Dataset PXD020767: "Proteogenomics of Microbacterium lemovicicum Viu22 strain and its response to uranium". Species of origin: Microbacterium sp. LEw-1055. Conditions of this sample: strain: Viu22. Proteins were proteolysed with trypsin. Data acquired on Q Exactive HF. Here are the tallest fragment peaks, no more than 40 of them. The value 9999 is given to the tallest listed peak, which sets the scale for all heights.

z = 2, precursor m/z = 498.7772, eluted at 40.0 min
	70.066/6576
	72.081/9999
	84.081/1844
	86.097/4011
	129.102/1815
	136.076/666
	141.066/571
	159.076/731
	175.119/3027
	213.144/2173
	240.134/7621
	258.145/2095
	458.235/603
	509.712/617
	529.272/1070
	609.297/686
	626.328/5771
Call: ASVIPAGPER, moderate, 75%; else ASVLPAGPER, very low, 20%
Mass alone cannot separate the I and L versions.
Observed mass: 995.540 Da
Fragment annotation under the best match: 175.119 y(1) | 458.235 y(4) | 529.272 y(5) | 626.328 y(6) | 159.076 b(2) | 258.145 b(3) | 609.297 y(6)-NH3 | 141.066 b(2)-H2O | 240.134 b(3)-H2O | 70.066 imm(P) | 72.081 imm(V) | 86.097 imm(L/I)